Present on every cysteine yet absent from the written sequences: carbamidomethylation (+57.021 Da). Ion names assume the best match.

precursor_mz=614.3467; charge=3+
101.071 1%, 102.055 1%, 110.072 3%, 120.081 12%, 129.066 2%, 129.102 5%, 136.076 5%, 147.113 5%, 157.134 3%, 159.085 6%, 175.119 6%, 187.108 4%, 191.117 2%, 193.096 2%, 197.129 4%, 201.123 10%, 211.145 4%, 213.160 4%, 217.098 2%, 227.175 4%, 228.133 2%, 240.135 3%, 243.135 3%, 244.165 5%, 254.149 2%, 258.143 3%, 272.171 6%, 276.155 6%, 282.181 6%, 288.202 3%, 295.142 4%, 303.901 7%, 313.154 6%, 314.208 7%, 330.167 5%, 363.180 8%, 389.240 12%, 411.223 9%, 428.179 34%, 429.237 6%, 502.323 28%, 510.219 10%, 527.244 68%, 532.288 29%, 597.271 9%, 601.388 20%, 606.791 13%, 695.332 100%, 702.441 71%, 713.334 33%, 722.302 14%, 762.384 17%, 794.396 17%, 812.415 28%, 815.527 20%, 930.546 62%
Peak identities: y1 at 147.113, y2 at 276.155, y3 at 389.240, y4 at 502.323, y5 at 601.388, y6 at 702.441, y7 at 815.527, y8 at 930.546, b2 at 197.129, b5 at 527.244, b8 at 812.415, y1-H2O at 129.102, y2-H2O at 258.143, b5-NH3 at 510.219, b7-H2O at 695.332, b8-H2O at 794.396, int(VS) at 187.108, int(TV) at 201.123, int(VL) at 213.160, int(LL) at 227.175, int(LE) at 243.135, int(LTV) at 314.208, int(DLT) at 330.167, int(PTND) at 428.179, int(VDLT) at 429.237, imm(E) at 102.055
Sequences that fit:
* VPTNDVSVVDLTVLLEK (0.99)
Modifications: none | Elemental formula: C82H141N19O28 | Error: -0.6 ppm | Share of listed intensity explained: 71% | Measured neutral mass: 1840.018 Da

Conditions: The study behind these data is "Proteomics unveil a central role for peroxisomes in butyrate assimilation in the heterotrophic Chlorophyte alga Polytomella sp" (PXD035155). Sample from Polytomella sp. SAG 198.80. Conditions of this sample: strain: SAG 198.80; material: cells; medium: HBP medium with butyrate (1 gC/L); time: exponential growth phase. enzyme=trypsin. Source instrument: Q Exactive HF.